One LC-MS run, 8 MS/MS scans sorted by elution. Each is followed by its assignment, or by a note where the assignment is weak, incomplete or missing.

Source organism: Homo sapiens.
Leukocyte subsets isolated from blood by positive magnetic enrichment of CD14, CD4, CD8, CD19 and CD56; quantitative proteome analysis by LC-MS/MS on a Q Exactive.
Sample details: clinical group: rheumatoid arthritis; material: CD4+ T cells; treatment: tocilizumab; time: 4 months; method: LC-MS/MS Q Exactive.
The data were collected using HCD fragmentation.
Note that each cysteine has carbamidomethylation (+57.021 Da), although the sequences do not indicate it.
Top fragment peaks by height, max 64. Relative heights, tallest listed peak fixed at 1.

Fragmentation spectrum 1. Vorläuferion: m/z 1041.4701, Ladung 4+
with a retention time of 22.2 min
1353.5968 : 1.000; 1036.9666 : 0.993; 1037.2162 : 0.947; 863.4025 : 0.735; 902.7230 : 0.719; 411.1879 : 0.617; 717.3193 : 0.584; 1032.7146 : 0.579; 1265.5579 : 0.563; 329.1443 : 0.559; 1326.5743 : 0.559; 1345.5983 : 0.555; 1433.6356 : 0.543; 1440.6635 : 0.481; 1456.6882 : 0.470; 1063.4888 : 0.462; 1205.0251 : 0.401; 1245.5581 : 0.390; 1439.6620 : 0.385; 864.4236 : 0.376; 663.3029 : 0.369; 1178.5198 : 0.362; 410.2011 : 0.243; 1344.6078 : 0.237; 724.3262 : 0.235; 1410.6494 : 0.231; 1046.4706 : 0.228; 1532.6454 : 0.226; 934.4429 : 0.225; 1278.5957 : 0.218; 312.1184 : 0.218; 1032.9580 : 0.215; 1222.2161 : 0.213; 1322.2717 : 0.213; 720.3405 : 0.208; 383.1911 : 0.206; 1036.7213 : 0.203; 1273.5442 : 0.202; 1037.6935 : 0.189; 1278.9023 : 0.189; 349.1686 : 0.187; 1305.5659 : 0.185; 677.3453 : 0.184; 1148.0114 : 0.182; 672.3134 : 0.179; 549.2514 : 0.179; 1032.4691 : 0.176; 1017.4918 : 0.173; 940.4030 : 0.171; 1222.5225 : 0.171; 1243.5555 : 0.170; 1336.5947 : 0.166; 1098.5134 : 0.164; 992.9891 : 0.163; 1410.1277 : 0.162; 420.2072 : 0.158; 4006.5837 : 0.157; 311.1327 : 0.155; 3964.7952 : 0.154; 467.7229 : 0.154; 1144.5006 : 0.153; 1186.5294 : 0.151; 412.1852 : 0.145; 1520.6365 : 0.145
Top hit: QAEVANQETKEDLPAENGETKTEESPASDEAGEKEAKSD selected as M+1
Estimated confidence: likely
Fragment ions: 311.1327 is b3-18, 312.1184 is b3-17, 329.1443 is b3, 349.1686 is y3, 410.2011 is b4-18, 411.1879 is b4-17, 420.2072 is y4, 467.7229 is y9^2, 549.2514 is y5, 663.3029 is b12-18^2, 672.3134 is b12^2, 677.3453 is y6, 717.3193 is y14^2, 720.3405 is b13-17^2, 724.3262 is b7-17, 863.4025 is y8, 902.7230 is y26^3, 934.4429 is y9, 940.4030 is y18^2, 1036.7213 is precursor-18^4, 1036.9666 is precursor-17^4, 1037.2162 is precursor-17^4 M+1, 1046.4706 is y10-17, 1063.4888 is y10, 1148.0114 is y22^2, 1178.5198 is y11, 1205.0251 is y23^2, 1245.5581 is y35^3, 1265.5579 is y12, 1278.5957 is y36^3, 1326.5743 is b12-17, 1336.5947 is y13, 1344.6078 is y26-18^2, 1353.5968 is y26^2, 1410.1277 is y27^2, 1433.6356 is y14, 1439.6620 is b13-17, 1440.6635 is b27-17^2, 1456.6882 is b13

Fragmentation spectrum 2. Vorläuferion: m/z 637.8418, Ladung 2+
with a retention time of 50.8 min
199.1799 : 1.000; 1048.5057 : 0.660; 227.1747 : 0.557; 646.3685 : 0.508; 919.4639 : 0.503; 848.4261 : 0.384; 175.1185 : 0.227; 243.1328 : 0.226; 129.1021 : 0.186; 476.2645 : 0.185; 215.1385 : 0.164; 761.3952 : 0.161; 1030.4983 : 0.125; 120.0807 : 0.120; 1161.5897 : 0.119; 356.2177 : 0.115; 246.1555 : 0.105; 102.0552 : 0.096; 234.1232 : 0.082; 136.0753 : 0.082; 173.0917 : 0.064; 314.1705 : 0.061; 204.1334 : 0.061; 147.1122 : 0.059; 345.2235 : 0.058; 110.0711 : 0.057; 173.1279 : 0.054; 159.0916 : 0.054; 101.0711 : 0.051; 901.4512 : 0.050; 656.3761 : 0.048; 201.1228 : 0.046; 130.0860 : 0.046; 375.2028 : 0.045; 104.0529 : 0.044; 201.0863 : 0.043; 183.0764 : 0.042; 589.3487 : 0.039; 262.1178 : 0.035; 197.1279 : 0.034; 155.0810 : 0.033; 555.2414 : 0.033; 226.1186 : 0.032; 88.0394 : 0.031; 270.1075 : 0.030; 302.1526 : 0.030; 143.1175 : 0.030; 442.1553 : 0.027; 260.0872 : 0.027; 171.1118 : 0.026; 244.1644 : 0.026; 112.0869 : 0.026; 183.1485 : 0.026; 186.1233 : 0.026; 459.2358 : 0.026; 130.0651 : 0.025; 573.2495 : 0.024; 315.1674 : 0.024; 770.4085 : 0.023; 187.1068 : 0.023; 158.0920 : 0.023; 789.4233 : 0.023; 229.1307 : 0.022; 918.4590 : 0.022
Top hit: ILEASDGIMVAR
Estimated confidence: confident
Backbone bonds with an ion: 11 of 11
Fragment ions: 88.0394 is immonium D, 102.0552 is immonium E, 104.0529 is immonium M, 112.0869 is immonium R-17, 143.1175 is int(GI-28), 158.0920 is y1-17, 171.1118 is int(GI), 173.0917 is int(EA-28), 175.1185 is y1, 183.0764 is int(EA-18), 199.1799 is a2, 201.0863 is int(EA), 215.1385 is int(LE-28), 227.1747 is b2, 229.1307 is y2-17, 243.1328 is int(LE), 246.1555 is y2, 260.0872 is int(SDG), 302.1526 is int(GIM), 314.1705 is int(LEA), 345.2235 is y3, 356.2177 is b3, 459.2358 is y4-17, 476.2645 is y4, 589.3487 is y5, 646.3685 is y6, 761.3952 is y7, 848.4261 is y8, 901.4512 is y9-18, 919.4639 is y9, 1030.4983 is y10-18, 1048.5057 is y10, 1161.5897 is y11

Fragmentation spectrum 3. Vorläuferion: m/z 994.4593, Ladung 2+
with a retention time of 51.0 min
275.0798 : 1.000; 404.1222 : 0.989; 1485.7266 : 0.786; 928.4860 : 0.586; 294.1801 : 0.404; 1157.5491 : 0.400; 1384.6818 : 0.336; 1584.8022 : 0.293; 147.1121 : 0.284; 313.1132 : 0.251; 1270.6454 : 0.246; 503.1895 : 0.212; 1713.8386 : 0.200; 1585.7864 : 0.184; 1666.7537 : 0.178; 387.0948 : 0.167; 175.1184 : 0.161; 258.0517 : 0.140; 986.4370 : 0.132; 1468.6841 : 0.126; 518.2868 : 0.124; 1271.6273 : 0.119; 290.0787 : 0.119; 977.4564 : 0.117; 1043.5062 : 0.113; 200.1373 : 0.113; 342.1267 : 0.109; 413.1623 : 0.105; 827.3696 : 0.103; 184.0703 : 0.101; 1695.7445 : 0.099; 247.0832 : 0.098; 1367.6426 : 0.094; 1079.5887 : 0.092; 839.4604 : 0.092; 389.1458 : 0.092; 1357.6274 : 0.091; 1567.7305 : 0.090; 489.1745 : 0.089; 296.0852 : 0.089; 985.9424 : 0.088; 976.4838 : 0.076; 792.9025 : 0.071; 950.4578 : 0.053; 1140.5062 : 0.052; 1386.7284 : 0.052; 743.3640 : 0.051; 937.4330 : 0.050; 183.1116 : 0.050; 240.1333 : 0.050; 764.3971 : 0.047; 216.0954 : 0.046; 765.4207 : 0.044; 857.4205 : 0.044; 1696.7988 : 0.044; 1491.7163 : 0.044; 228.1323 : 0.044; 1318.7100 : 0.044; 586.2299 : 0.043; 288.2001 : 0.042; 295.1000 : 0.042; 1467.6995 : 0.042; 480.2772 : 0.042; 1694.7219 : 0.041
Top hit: NCEVTNLNDYRESVFK
Estimated confidence: confident
Backbone bonds with an ion: 13 of 15
Fragment ions: 147.1121 is y1, 200.1373 is int(NL-28), 216.0954 is int(TN), 228.1323 is int(NL), 247.0832 is a2, 258.0517 is b2-17, 275.0798 is b2, 290.0787 is int(CE), 294.1801 is y2, 387.0948 is b3-17, 389.1458 is int(CEV), 404.1222 is b3, 480.2772 is y4, 503.1895 is b4, 586.2299 is b5-18, 743.3640 is y12^2, 765.4207 is y6, 792.9025 is y13^2, 857.4205 is y14^2, 928.4860 is y7, 937.4330 is y15^2, 985.9424 is precursor-17^2, 986.4370 is precursor-17^2 M+1, 1043.5062 is y8, 1157.5491 is y9, 1270.6454 is y10, 1367.6426 is y11-17, 1384.6818 is y11, 1467.6995 is y12-18, 1468.6841 is y12-17, 1485.7266 is y12, 1584.8022 is y13, 1694.7219 is b14, 1696.7988 is y14-17, 1713.8386 is y14

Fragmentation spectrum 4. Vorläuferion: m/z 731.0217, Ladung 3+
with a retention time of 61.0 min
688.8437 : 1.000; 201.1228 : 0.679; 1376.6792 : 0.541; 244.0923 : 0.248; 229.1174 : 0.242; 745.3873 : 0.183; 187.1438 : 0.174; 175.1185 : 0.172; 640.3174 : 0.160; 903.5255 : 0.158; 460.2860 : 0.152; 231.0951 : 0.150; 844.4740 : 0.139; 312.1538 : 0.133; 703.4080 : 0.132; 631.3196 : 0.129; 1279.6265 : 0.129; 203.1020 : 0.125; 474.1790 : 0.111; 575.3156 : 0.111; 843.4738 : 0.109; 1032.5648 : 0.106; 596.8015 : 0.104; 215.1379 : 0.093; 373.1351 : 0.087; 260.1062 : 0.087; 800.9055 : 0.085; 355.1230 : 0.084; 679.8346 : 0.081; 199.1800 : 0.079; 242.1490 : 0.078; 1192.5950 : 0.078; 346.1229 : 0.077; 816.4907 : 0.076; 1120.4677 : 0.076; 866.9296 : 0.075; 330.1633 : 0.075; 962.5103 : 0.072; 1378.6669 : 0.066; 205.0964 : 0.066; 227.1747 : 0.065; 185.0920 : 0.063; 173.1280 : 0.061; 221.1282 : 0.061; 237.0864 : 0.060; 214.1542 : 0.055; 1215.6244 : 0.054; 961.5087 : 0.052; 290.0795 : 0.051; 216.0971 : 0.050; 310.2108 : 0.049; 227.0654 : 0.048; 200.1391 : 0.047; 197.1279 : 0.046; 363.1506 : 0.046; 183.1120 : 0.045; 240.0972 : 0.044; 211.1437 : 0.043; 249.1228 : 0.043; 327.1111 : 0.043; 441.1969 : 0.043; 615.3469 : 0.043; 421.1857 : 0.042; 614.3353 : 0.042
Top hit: DLTEDQLPSCESLKDTIAR
Estimated confidence: confident
Backbone bonds with an ion: 14 of 18
Fragment ions: 175.1185 is y1, 185.0920 is int(PS), 187.1438 is int(LT-28), 197.1279 is int(LT-18), 201.1228 is a2, 203.1020 is int(TE-28), 211.1437 is int(LP), 214.1542 is int(QL-28), 215.1379 is int(LT), 216.0971 is int(DQ-28), 229.1174 is b2, 231.0951 is int(TE), 242.1490 is int(QL), 244.0923 is int(DQ), 290.0795 is int(CE), 312.1538 is b3-18, 330.1633 is b3, 346.1229 is int(TED), 355.1230 is int(EDQ-18), 373.1351 is int(EDQ), 441.1969 is b4-18, 460.2860 is y4, 474.1790 is int(TEDQ), 575.3156 is y5, 596.8015 is y10^2, 640.3174 is y11^2, 679.8346 is y12-18^2, 688.8437 is y12^2, 703.4080 is y6, 745.3873 is y13^2, 800.9055 is y14-17^2, 816.4907 is y7, 866.9296 is y15^2, 903.5255 is y8, 1032.5648 is y9, 1192.5950 is y10, 1279.6265 is y11, 1376.6792 is y12

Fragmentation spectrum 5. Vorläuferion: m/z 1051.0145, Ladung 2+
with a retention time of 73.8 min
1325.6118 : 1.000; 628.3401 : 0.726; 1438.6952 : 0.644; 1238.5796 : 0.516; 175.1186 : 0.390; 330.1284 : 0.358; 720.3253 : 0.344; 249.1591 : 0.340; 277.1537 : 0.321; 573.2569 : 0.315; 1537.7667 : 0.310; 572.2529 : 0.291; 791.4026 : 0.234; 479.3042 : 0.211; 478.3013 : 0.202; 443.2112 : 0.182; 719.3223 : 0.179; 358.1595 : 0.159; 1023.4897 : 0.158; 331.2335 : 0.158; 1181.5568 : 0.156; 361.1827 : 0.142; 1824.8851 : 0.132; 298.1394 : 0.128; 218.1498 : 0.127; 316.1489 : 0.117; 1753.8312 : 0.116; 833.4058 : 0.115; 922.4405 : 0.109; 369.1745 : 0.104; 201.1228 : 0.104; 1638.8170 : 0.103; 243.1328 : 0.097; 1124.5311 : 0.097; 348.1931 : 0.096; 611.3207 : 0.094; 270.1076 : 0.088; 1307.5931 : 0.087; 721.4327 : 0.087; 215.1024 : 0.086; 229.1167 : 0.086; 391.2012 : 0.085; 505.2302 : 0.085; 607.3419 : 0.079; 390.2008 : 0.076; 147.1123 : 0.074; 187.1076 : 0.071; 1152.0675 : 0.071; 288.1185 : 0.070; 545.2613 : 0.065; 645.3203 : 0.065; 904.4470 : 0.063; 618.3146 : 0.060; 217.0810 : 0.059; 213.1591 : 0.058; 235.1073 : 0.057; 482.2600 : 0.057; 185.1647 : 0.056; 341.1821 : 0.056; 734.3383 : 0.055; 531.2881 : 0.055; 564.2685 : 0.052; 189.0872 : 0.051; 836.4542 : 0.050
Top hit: LYAN[Deamidated]TVLSGGTTMYPGIADR
Estimated confidence: confident
Backbone bonds with an ion: 16 of 19
Fragment ions: 175.1186 is y1, 185.1647 is int(VL-28), 189.0872 is int(N[Deamidated]T-28), 201.1228 is int(TV), 213.1591 is int(VL), 217.0810 is int(N[Deamidated]T), 235.1073 is int(YA), 249.1591 is a2, 270.1076 is int(AN[Deamidated]T-18), 277.1537 is b2, 288.1185 is int(AN[Deamidated]T), 298.1394 is int(N[Deamidated]TV-18), 316.1489 is int(N[Deamidated]TV), 348.1931 is b3, 361.1827 is y3, 531.2881 is y5, 564.2685 is b5, 611.3207 is y6-17, 628.3401 is y6, 645.3203 is b6-18, 791.4026 is y7, 922.4405 is y8, 1023.4897 is y9, 1124.5311 is y10, 1181.5568 is y11, 1238.5796 is y12, 1307.5931 is y13-18, 1325.6118 is y13, 1438.6952 is y14, 1537.7667 is y15, 1638.8170 is y16, 1753.8312 is y17, 1824.8851 is y18

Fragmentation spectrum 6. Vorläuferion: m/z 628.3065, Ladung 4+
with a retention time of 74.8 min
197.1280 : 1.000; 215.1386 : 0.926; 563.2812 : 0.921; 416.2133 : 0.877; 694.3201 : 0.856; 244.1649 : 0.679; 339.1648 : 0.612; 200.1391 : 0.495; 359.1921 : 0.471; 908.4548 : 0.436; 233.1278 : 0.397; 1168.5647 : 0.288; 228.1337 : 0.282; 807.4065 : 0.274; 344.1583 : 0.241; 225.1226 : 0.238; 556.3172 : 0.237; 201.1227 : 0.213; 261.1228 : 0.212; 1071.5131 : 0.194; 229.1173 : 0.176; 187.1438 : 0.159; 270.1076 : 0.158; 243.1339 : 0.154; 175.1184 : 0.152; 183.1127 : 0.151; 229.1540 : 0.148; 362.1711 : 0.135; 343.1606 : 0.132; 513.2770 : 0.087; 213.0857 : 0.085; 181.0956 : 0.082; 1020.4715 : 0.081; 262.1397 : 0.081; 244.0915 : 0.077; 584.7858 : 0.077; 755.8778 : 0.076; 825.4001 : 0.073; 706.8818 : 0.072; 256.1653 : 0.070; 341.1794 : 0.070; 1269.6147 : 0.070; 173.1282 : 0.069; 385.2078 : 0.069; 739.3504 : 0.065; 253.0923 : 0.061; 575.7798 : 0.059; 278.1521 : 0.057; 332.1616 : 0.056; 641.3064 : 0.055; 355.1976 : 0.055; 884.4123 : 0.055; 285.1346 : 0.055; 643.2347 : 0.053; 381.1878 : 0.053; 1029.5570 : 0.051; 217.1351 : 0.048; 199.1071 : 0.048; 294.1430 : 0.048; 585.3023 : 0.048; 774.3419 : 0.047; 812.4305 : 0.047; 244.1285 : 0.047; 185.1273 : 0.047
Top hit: ELNLDQFHDKTPYTIMFGPDK selected as M+1
Estimated confidence: probable
Backbone bonds with an ion: 13 of 20
Fragment ions: 181.0956 is int(TP-18), 199.1071 is int(TP), 200.1391 is int(LN-28), 201.1227 is int(LD-28), 213.0857 is int(PD), 215.1386 is a2, 225.1226 is b2-18, 228.1337 is int(LN), 229.1173 is int(LD), 233.1278 is int(PY-28), 243.1339 is b2, 244.0915 is int(DQ), 244.1285 is y2-18, 253.0923 is int(HD), 261.1228 is int(PY), 262.1397 is y2, 270.1076 is int(GPD), 285.1346 is int(FH), 339.1648 is b3-18, 341.1794 is y3-18, 343.1606 is int(NLD), 344.1583 is int(TPY-18), 359.1921 is y3, 362.1711 is int(TPY), 381.1878 is int(HDK), 416.2133 is y4, 563.2812 is y5, 575.7798 is y10-18^2, 584.7858 is y10^2, 694.3201 is y6, 807.4065 is y7, 825.4001 is y14^2, 908.4548 is y8, 1020.4715 is y17^2, 1071.5131 is y9, 1168.5647 is y10, 1269.6147 is y11

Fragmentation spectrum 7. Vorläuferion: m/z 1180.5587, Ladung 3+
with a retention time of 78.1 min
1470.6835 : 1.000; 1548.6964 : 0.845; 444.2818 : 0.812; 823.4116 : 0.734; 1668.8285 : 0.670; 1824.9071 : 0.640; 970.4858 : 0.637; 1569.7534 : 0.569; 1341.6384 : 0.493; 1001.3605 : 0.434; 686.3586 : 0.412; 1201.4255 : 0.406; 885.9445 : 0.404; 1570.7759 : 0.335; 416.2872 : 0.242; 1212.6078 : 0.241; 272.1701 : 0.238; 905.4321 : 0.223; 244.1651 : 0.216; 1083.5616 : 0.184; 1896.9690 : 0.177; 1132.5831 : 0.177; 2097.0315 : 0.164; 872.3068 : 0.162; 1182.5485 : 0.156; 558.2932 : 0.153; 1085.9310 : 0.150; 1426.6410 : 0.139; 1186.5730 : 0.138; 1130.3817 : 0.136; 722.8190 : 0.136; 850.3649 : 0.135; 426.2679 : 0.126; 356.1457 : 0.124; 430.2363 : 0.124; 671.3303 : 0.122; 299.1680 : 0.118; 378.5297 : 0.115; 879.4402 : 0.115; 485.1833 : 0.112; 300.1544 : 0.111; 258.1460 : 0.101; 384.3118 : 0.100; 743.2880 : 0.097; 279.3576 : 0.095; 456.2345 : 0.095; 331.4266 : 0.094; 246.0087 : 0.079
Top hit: KTTIPEEEEEEEEAAGVVVEEELFHQQGTPR
Estimated confidence: confident
Backbone bonds with an ion: 15 of 30
Fragment ions: 272.1701 is y2, 299.1680 is int(AAGV), 356.1457 is int(PEE), 416.2872 is a4, 426.2679 is b4-18, 430.2363 is y4, 444.2818 is b4, 485.1833 is int(PEEE), 558.2932 is y5, 671.3303 is y11^2, 686.3586 is y6, 722.8190 is b12^2, 823.4116 is y7, 970.4858 is y8, 1083.5616 is y9, 1212.6078 is y10, 1341.6384 is y11, 1426.6410 is b12-18, 1470.6835 is y12, 1548.6964 is y27^2, 1569.7534 is y13, 1668.8285 is y14, 1824.9071 is y16

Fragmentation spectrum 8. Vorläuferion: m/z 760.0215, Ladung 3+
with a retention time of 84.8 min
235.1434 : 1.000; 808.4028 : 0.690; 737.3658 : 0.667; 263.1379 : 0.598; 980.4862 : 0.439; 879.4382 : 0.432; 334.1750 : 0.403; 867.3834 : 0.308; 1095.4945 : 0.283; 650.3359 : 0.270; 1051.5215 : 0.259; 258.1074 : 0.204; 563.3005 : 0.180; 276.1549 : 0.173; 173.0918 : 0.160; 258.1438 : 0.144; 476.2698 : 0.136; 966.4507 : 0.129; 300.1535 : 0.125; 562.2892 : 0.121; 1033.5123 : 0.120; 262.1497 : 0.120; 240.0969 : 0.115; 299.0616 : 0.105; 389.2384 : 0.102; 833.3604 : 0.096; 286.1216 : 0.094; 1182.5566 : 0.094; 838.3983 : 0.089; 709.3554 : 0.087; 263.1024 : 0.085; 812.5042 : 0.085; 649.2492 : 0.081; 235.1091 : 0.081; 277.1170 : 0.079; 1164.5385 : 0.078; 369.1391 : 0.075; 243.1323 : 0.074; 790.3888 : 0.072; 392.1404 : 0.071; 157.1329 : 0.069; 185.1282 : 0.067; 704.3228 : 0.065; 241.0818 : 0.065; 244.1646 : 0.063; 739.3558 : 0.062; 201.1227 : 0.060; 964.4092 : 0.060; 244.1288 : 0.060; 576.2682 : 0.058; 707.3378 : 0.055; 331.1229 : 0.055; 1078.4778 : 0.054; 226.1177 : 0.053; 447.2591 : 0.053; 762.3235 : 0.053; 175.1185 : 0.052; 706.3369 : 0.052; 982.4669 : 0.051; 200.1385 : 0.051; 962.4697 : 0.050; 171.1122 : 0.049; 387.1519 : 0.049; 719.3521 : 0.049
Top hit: YVALDFEQEMATAASSSSLEK selected as M+1
Estimated confidence: probable
Backbone bonds with an ion: 18 of 20
Fragment ions: 157.1329 is int(AL-28), 171.1122 is int(VA), 173.0918 is int(AT), 185.1282 is int(AL), 201.1227 is int(SL), 226.1177 is int(ATA-18), 235.1091 is int(DF-28), 235.1434 is a2, 240.0969 is int(EQ-18), 243.1323 is int(LE), 244.1288 is int(ATA), 258.1074 is int(EQ), 258.1438 is y2-18, 263.1024 is int(DF), 263.1379 is b2, 276.1549 is y2, 277.1170 is int(FE), 300.1535 is int(ALD), 334.1750 is b3, 369.1391 is int(EQE-18), 387.1519 is int(EQE), 389.2384 is y3, 447.2591 is b4, 476.2698 is y4, 562.2892 is b5, 563.3005 is y5, 650.3359 is y6, 709.3554 is b6, 719.3521 is y7-18, 737.3658 is y7, 790.3888 is y8-18, 808.4028 is y8, 838.3983 is b7, 879.4382 is y9, 962.4697 is y10-18, 966.4507 is b8, 980.4862 is y10, 1033.5123 is y11-18, 1051.5215 is y11, 1078.4778 is b9-17, 1095.4945 is b9, 1182.5566 is y12